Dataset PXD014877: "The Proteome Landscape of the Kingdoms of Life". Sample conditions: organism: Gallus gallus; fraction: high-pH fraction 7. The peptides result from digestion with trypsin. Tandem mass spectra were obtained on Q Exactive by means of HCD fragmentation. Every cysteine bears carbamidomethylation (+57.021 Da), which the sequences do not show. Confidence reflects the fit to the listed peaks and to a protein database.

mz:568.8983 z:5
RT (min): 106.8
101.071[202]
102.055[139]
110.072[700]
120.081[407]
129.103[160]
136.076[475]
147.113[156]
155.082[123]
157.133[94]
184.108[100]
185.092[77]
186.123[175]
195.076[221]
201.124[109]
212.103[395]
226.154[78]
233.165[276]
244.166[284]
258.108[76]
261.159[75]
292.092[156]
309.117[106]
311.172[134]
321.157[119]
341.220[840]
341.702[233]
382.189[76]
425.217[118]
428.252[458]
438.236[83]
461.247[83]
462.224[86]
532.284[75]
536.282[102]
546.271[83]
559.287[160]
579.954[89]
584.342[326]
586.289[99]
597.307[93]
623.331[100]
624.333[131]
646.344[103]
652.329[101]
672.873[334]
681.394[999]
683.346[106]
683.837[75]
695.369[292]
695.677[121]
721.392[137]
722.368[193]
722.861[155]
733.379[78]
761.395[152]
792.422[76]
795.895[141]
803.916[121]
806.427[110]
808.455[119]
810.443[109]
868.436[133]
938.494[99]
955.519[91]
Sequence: NPNVPFHVGAAGHTPVHGIQEPGVSPPK (98%)
PTMs: none | Elemental formula: C128H194N38O36 | Precursor mass error: +1.2 ppm | Share of listed intensity explained: 61% | Backbone bonds with an ion: 14 of 27 | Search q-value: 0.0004 | Protein: non-specific serine/threonine protein kinase (NEK1, A0A8V0Y074) | Location: 681-708 | Protein's organism: Gallus gallus | Measured neutral mass: 2839.455 Da | Residues the ladder does not order: N1-P2, N3-V4, P5-T14, H17-G18, G23-V24
Peak annotations: 147.113 -> y_1 +K, 244.166 -> y_2 +P, 341.220 -> y_3 +P, 428.252 -> y_4 +S, 584.342 -> y_6 +GV, 681.394 -> y_7 +P, 810.443 -> y_8 +E, 938.494 -> y_9 +Q, 623.331 -> y_12++ +HGI, 672.873 -> y_13++ +V, 721.392 -> y_14++ +P, 212.103 -> b_2 +NP, 425.217 -> b_4 +NV, 597.307 -> b_18+++, 129.103 -> y_1-H2O, 226.154 -> y_2-H2O, 792.422 -> y_8-H2O, 461.247 -> y_9-NH3++, 195.076 -> b_2-NH3, 309.117 -> b_3-NH3, 184.108 -> a_2, 155.082 -> PG internal, 185.092 -> SP internal, 258.108 -> QE internal, 311.172 -> PNV internal, 382.189 -> PFH internal, 438.236 -> PGVSP internal, 101.071 -> imm Q, 102.055 -> imm E, 110.072 -> imm H, 120.081 -> imm F